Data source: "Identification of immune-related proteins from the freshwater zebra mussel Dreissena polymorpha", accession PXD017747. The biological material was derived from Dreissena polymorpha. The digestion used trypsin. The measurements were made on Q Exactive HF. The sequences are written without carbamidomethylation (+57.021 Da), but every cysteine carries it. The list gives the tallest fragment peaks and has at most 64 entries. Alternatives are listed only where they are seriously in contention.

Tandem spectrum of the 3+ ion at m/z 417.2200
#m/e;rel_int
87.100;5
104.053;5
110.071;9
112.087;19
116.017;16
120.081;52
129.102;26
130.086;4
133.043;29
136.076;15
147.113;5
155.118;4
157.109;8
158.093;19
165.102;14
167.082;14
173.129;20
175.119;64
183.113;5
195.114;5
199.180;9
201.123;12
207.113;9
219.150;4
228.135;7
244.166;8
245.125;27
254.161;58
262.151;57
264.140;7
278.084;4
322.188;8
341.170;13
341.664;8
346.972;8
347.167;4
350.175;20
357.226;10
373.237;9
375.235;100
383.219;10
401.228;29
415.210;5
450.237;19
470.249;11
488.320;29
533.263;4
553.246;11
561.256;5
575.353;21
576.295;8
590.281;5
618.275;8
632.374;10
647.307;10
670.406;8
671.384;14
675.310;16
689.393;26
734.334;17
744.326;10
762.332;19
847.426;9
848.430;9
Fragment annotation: Imm-R-NH3 = 112.09; Imm-F = 120.08; Imm-C(cam) = 133.04; y1-H2O = 157.11; y1-NH3 = 158.09; internal SL-CO = 173.13; y1 = 175.12; internal SL-H2O = 183.11; internal SL = 201.12; y2-NH3 = 245.13; b2 = 254.16; y2 = 262.15; y3-H2O = 357.23; a3 = 373.24; y3 = 375.24; b3-H2O = 383.22; b3 = 401.23; y4 = 488.32; a4 = 533.26; b4 = 561.26; y5 = 575.35; b5 = 618.28; y6 = 632.37; a6 = 647.31; y7-H2O = 671.38; b6 = 675.31; y7 = 689.39; b7-H2O = 744.33; b7 = 762.33
Top hit: RPFCGGSLISR - secure
Mods: only the fixed ones; Calculated monoisotopic mass: 1248.6397 Da; Mass error: -1.2 ppm; Share of listed intensity explained: 68%; Backbone bonds with an ion: 9 of 10; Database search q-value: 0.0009; Source protein: Uncharacterized protein (DPMN_121836, A0A9D4GNJ1); Precursor neutral mass: 1248.638 Da